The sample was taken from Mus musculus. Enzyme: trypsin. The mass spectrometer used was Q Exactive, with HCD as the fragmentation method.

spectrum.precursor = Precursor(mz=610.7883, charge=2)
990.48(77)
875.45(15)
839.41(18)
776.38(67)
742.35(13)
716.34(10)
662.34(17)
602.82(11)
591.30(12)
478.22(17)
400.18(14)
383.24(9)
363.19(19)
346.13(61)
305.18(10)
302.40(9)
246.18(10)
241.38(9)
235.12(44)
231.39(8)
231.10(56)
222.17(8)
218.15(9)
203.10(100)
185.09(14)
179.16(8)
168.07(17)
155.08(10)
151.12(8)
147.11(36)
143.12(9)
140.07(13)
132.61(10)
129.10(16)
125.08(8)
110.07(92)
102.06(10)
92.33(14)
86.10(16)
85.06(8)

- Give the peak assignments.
  y1 +K	147.11
y3 +SE	363.19
y4 +D	478.22
y5 +L	591.30
y6 +A	662.34
y7 +N	776.38
y8 +V	875.45
y9 +D	990.48
b2 +TE	231.10
b3 +D	346.13
y1-H2O	129.10
a2	203.10
internal DVNA	400.18
imm(L/I)	86.10
imm(E)	102.06

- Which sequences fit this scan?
  TEDVNALDSEK (confidence 99%)

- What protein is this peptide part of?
  Serine/threonine-protein phosphatase 6 regulatory ankyrin repeat subunit B (Ankrd44, B2RXR6), residues 31 to 41.